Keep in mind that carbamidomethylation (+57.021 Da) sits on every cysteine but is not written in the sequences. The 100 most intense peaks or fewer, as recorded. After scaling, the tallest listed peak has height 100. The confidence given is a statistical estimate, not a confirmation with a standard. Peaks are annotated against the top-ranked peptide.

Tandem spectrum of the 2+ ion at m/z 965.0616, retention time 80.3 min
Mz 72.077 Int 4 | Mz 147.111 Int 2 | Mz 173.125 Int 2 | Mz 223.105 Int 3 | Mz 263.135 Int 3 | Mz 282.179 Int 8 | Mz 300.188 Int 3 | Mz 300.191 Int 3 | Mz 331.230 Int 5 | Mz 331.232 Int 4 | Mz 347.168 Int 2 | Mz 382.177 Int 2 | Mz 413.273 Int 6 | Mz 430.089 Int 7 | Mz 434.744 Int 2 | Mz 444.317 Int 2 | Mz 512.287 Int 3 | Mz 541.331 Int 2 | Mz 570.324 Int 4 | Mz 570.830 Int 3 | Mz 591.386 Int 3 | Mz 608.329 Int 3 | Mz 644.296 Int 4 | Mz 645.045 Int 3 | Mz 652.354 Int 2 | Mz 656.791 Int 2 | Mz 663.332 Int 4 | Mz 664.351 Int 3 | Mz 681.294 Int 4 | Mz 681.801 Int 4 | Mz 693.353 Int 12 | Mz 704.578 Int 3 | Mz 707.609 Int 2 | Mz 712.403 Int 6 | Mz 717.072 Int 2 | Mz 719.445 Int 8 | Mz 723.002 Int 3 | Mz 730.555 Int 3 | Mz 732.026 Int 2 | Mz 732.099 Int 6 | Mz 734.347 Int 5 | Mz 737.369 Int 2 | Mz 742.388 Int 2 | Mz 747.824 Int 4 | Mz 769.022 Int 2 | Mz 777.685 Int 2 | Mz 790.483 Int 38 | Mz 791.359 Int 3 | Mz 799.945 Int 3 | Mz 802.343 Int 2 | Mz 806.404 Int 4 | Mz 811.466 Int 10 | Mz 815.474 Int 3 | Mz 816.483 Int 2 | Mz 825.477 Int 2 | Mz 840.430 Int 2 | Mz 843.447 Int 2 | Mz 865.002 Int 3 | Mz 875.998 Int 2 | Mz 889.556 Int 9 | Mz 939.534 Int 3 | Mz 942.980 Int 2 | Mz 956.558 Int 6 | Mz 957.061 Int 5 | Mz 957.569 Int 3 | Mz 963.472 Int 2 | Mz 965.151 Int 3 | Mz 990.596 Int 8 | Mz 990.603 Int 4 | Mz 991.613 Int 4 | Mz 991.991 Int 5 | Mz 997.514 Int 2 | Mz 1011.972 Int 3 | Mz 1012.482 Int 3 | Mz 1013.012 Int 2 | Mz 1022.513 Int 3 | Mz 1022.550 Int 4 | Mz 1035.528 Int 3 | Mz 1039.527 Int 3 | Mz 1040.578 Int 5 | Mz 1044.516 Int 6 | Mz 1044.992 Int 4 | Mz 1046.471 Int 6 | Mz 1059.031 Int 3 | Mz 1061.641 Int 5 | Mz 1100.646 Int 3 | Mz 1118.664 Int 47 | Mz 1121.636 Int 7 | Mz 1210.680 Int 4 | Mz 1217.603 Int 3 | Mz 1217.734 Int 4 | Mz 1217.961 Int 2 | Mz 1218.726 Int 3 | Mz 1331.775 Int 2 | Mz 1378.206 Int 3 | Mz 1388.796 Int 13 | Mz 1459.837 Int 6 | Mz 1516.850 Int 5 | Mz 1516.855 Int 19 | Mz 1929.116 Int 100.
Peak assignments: p 1929.12, y_11 1118.66, y_7 790.48, y_14 1388.80, b_9 811.47, y_8 889.56, y_6 719.45, y_9 990.60, b_3-H2O 282.18, b_13-H2O 1121.64, b_4 413.27, y_15 1459.84, p-NH3++ 956.56, b_8 712.40, b_12 1040.58, y_10 1061.64, y_16 1516.85, p-NH3++ isotope 957.06, b_14 1210.68, y_3 331.23, b_12-H2O 1022.55, y_12 1217.73, p-NH3++ 2nd isotope 957.57, y_17++ 815.47, b_3 300.19, y_11-H2O 1100.65, y_5 591.39, b_11 939.53, y_18++ 865.00, y_13 1331.78, a_2 173.13, b_6 541.33, y_4 444.32, y_1 147.11
Top candidate: ISVIGAGNVGATVAQFIALK
Confidence: very high
Mods: none; Error: -0.4 ppm; Intensity explained: 59%; Bond coverage: 17 of 19; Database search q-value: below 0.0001; Species: Cuniculiplasma divulgatum; Neutral mass: 1928.109 Da; Residues whose order the peaks leave open: I1-S2, A18-L19

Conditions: The specimen is from Cuniculiplasma divulgatum. Experimental condition: strain: S5 (JCM 30642T); material: cells; medium: modified DSMZ medium 88. Digestion protease: trypsin.